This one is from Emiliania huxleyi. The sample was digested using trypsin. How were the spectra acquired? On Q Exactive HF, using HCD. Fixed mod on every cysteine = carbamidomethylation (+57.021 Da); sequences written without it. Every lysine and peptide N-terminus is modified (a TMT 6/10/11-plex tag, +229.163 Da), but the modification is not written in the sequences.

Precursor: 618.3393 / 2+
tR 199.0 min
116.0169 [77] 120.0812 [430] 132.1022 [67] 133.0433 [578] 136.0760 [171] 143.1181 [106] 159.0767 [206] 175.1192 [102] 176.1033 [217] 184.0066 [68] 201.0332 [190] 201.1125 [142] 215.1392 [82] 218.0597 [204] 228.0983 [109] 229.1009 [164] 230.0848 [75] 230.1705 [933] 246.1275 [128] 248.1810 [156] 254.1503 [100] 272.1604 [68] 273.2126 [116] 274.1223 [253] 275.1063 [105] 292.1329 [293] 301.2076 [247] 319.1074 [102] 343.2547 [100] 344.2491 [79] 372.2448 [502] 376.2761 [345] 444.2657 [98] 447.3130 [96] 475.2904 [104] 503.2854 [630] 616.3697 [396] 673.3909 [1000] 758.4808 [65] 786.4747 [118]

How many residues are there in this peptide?
It has 10 residues.

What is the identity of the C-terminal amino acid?
Leucine or isoleucine (L/I)

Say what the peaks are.
132.1022: y1
292.1329: y2
301.2076: b1
372.2448: b2
503.2854: b3
616.3697: b4
673.3909: b5
786.4747: b6
274.1223: y2-H2O
273.2126: a1
344.2491: a2
475.2904: a3
758.4808: a6
254.1503: int. GIT-H2O
272.1604: int. GIT
319.1074: int. TGC
133.0433: C(cam) immonium
230.1705: whole tag

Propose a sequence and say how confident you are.
AAMLGITGCL, probability 0.99

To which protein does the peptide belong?
Light harvesting protein (Lhcf32, R1CP00), residues 187 to 196; the same sequence is also encoded elsewhere (other genes: 3).

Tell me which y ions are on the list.
y1 and y2.